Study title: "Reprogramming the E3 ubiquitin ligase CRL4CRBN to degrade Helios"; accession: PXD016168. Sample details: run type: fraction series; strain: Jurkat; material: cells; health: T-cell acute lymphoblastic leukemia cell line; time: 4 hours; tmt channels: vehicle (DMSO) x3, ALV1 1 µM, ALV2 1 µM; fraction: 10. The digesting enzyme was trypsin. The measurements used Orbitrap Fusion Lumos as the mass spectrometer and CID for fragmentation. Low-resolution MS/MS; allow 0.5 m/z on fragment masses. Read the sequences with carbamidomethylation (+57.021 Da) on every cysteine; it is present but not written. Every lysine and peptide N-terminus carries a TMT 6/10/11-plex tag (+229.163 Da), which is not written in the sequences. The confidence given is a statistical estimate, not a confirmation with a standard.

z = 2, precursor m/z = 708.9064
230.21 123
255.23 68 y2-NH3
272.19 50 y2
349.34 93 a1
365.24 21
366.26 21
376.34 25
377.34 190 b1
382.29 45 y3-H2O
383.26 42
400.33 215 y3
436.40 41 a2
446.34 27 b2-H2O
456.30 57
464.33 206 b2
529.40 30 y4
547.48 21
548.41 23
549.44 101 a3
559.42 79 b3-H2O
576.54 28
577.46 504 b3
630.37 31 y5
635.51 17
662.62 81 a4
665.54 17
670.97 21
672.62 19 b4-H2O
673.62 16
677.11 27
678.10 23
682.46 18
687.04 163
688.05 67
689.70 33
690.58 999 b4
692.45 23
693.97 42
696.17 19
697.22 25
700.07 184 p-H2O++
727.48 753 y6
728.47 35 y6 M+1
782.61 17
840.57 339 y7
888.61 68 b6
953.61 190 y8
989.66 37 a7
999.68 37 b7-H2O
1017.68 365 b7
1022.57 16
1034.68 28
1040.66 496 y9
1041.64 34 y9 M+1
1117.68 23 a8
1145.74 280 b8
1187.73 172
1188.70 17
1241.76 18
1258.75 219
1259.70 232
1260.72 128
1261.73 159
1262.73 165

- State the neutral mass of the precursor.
  1415.798 Da. Working: subtract the proton mass 1.00728 from the m/z, then multiply by 2.

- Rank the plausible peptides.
  FSLLPTEQPR
Probability: 99%

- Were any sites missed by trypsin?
  None present.

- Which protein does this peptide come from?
  Adrenocortical dysplasia protein homolog (ACD, Q96AP0), residues 123 to 132.

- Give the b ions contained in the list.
  b1, b2, b3, b4, b6, b7 and b8.